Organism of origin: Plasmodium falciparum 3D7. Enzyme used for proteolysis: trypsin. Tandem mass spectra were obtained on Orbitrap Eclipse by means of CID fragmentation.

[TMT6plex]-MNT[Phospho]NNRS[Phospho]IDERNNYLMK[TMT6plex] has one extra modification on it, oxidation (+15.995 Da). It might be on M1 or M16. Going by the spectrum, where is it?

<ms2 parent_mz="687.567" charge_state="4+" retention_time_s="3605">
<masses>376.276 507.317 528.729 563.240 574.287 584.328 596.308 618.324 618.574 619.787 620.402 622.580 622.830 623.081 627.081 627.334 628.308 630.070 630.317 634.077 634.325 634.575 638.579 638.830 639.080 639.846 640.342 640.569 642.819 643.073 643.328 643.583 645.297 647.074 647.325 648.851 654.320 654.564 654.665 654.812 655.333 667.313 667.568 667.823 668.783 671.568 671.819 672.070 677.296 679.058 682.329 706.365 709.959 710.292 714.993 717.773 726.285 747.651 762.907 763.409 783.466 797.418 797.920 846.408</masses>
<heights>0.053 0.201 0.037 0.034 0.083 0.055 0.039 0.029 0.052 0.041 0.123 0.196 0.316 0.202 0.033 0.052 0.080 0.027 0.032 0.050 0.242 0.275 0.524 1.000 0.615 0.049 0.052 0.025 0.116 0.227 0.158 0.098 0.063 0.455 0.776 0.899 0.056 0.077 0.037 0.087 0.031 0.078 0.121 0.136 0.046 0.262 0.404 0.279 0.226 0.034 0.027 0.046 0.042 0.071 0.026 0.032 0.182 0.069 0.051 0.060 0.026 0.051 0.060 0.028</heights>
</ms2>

Localized to M1: [TMT6plex]-M[Oxidation]NT[Phospho]NNRS[Phospho]IDERNNYLMK[TMT6plex]. A fit to y2 at 507.317, y8++ at 648.851 and b9++ at 726.285 is obtained with M1 and not with M16.

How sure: 99%
Interpreted peaks: 376.276 = y1; 507.317 = y2; 528.729 = b6++; 563.240 = b7-H3PO4++; 574.287 = b3-H3PO4; 584.328 = y7++; 619.787 = b8-H3PO4++; 620.402 = y3; 639.846 = y8-H2O++; 640.342 = y8-NH3++; 648.851 = y8++; 671.568 = p-CH4SO++++; 671.819 = p-CH4SO++++ isotope; 672.070 = p-CH4SO++++ 2nd isotope; 677.296 = b9-H3PO4++; 706.365 = y9++; 709.959 = b14+++; 710.292 = b14+++ isotope; 717.773 = b9-NH3++; 726.285 = b9++; 747.651 = b15+++; 762.907 = y10++; 763.409 = y10++ isotope; 783.466 = y4; 797.418 = y11-H3PO4++; 797.920 = y11-H3PO4++ isotope; 846.408 = y11++